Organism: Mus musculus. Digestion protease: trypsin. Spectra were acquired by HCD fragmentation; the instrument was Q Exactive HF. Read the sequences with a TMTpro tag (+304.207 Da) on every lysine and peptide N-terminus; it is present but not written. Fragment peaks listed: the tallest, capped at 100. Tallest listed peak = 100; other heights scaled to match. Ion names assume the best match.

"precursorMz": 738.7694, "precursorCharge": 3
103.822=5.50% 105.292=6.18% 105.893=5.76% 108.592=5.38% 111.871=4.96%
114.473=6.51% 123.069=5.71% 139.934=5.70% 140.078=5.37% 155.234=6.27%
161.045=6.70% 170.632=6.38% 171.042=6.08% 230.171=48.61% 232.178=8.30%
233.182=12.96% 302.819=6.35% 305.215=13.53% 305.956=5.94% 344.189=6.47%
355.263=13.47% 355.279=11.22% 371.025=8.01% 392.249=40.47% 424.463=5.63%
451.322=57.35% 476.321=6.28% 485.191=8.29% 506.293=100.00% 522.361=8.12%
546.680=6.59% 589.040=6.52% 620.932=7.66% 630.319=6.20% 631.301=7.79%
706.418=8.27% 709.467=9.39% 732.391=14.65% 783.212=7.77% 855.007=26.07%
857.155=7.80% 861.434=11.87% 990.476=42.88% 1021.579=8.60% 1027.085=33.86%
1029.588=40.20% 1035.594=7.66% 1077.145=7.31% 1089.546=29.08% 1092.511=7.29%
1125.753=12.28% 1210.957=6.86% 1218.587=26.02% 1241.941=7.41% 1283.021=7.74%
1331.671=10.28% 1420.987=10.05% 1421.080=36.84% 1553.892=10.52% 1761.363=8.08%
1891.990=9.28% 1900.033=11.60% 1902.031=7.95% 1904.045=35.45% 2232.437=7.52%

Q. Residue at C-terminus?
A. K, that is, lysine.

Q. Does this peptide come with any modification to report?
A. None.

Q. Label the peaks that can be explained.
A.
451.322,y1
1125.753,y4
855.007,y9^2
392.249,b1
506.293,b2
732.391,b4
861.434,b5
990.476,b6
1089.546,b7
1218.587,b8
1331.671,b9
485.191,internal PEEE
305.215,whole tag

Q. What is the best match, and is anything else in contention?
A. SNPEEEVELKK
Probability correct: 99%

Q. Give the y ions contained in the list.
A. y1, y4 and y9.

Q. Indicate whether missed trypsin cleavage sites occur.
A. 1 (after K10).